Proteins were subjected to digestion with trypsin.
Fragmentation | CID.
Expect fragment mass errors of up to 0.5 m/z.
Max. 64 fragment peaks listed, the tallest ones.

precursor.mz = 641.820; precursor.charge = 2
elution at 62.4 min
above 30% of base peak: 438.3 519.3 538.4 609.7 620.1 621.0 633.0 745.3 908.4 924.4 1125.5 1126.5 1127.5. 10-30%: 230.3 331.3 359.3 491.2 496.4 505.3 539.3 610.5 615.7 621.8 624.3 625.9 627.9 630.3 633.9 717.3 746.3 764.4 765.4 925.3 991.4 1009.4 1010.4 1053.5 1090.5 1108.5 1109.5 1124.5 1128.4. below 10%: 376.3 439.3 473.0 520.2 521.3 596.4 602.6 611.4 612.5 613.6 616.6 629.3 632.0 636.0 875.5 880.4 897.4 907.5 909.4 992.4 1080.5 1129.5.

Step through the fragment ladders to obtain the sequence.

The precursor ion (m/z 641.820, charge 2+) has a neutral mass of 1281.625 Da.

For the y series, read from the C-terminus and start from water plus a proton (19.018):
y? 538.4: +519.4 = unidentified residues
y? 764.4: +226.0 = tentatively E + P, or L/I + L/I, order unknown
y? 924.4: +160.0 = C(+57.02)
Remainder from the last y ion to MH+: 358.2 = E with the terminal +229.16

b fragments, read from the N-terminus, starting with one proton (1.007):
b1 359.3: +358.3 = E with the terminal +229.16
b2 519.3: +160.0 = C(+57.02)
b4 745.3: +226.0 = tentatively E + P, or L/I + L/I, order unknown
b5 908.4: +163.1 = Y
b6 1009.4: +101.0 = T
b7 1108.5: +99.1 = V
Going from the last b ion to the whole peptide (MH+ minus water): 156.1 = R

The steps fix (tmt)-EC(cam)[226.0 Da]YTVR, where a mass stands for residues that they leave open.

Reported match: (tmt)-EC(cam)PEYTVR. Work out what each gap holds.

- PE: calculated 226.095, observed 226.0
Whole peptide: calculated 1281.623 Da, measured 1281.625.

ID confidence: 0.99
Peak annotations: 538.4 = y4, 764.4 = y6, 924.4 = y7, 359.3 = b1, 519.3 = b2, 745.3 = b4, 908.4 = b5, 1009.4 = b6, 1108.5 = b7, 907.5 = y7-NH3, 991.4 = b6-H2O, 1090.5 = b7-H2O, 331.3 = a1, 491.2 = a2, 717.3 = a4, 880.4 = a5, 1080.5 = a7, 633.0 = prec-H2O++, 520.2 = b2 13C, 539.3 = y4 13C, 746.3 = b4 13C, 765.4 = y6 13C, 909.4 = b5 13C, 925.3 = y7 13C, 992.4 = b6-H2O 13C, 1010.4 = b6 13C, 1109.5 = b7 13C